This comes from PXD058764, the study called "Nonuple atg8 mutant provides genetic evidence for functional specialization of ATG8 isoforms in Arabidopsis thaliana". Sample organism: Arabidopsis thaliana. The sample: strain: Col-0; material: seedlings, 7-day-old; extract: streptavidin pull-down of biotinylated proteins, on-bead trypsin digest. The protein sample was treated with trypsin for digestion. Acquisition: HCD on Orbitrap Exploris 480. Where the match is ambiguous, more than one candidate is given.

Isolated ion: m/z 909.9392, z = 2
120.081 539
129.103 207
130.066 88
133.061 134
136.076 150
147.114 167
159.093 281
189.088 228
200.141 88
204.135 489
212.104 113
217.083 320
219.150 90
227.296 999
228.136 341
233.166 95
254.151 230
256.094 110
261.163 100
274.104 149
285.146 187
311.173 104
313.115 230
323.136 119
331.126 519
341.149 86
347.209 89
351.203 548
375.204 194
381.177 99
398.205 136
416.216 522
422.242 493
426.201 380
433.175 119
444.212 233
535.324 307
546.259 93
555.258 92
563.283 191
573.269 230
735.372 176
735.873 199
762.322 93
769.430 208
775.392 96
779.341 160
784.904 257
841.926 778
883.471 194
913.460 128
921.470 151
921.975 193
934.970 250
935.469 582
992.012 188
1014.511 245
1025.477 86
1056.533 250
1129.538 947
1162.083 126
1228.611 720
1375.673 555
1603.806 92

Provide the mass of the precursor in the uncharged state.
Evaluating 2 × (m/z − 1.00728) gives 1817.864 Da.

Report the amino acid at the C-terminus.
Lysine [K].

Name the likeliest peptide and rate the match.
SEGGLFVDMNSFLAFGK - almost certain, 99%

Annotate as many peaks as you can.
1129.538,y10
1228.611,y11
1375.673,y12
351.203,y3
120.081,immonium F
416.216,a5
331.126,b4
422.242,y4
204.135,y2
426.201,b5-H2O
228.136,internal GGL
217.083,b2
535.324,y5
1014.511,y9
444.212,b5
573.269,b6-H2O
313.115,b4-H2O
189.088,a2
769.430,y7
129.103,y1-H2O
735.873,y13-H2O++
883.471,y8
375.204,internal GGLF
147.114,y1
274.104,b3
256.094,b3-H2O
261.163,internal LF
233.166,internal LF-CO

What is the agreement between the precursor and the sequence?
With a calculated m/z of 909.9402, the error comes to -1.1 ppm.